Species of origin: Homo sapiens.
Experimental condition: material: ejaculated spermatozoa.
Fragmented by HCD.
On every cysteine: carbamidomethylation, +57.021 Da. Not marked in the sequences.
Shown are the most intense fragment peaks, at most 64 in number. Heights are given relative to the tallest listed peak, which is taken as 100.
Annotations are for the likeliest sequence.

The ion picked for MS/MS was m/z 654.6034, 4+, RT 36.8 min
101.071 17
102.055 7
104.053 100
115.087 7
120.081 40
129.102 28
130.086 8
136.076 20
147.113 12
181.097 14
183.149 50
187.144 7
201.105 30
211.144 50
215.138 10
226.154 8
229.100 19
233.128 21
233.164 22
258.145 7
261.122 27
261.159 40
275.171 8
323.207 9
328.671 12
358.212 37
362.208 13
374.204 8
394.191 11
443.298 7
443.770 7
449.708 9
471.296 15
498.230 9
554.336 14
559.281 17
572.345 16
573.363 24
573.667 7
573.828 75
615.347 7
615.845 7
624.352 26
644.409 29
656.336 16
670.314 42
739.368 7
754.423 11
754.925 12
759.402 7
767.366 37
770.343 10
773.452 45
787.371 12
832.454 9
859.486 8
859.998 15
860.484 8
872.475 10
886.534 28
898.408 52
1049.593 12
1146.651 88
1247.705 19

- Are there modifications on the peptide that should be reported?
  No reportable modification.

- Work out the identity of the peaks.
  M immonium	104.053
y10	1146.651
y10^2	573.828
b9	898.408
internal PL-28	183.149
internal PL	211.144
y7	773.452
F immonium	120.081
internal LF	261.159
internal PLF	358.212
a2	201.105
y6	644.409
y1-18	129.102
y8	886.534
internal PY	261.122
y11^2	624.352
internal LF-28	233.164
internal PY-28	233.128
Y immonium	136.076
b2	229.100
y11	1247.705
Q immonium	101.071
internal PLFLT	572.345
internal PLFL	471.296
internal FLT	362.208
y9	1049.593
y13^2 13C	754.925
y1	147.113
y13^2	754.423
internal LT	215.138
b8	770.343
b10^2	498.230
b9^2	449.708
internal PPK	323.207
internal PYI	374.204
y15^2	859.486
y1-17	130.086
y2	275.171
internal PK	226.154
y8^2	443.770
y11-17^2	615.845
y11-18^2	615.347
internal LT-28	187.144
y2-17	258.145
E immonium	102.055

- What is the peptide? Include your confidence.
  1. MPPKGDSGQPLFLTPYIEAGKIQK (confidence 0.99)